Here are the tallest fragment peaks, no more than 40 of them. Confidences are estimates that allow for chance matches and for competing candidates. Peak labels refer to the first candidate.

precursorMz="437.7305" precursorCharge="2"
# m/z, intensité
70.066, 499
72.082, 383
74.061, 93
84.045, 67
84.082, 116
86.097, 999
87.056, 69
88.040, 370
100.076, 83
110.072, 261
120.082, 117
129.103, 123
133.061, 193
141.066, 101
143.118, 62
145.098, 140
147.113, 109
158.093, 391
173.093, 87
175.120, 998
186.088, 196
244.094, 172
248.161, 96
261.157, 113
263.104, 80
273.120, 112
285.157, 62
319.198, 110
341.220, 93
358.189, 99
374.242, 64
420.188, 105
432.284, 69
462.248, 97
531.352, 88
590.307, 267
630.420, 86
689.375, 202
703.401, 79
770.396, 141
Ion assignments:
mz,ion
175.120,y1
462.248,y3
590.307,y4
689.375,y5
186.088,b2
285.157,b3
87.056,a1
158.093,a2
72.082,Imm-V
74.061,Imm-T
84.045,Imm-Q-NH3
Sequences that fit: {"NAVQTWR": "95%"}
Modifications: none
Calculated monoisotopic mass: 873.4457 Da
Mass error: +0.9 ppm
Share of listed intensity explained: 37%
Bonds covered: 4 of 6
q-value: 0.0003
Protein match: Heparin-binding hemagglutinin (SRIMR7_16765, A0ABY3Z1H7)
Precursor neutral mass: 873.446 Da
Order not fixed by the main ion series: N1-A2, T5-W6

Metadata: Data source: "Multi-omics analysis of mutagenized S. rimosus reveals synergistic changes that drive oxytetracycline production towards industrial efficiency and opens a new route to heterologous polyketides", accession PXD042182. The sample derives from Streptomyces rimosus subsp. rimosus. Sample conditions: material: cells. Enzymatic digestion was performed using trypsin. The spectra were recorded on Q Exactive HF. These are deconvoluted peaks, so an ion of higher charge, the precursor included, can appear at its 1+ m/z.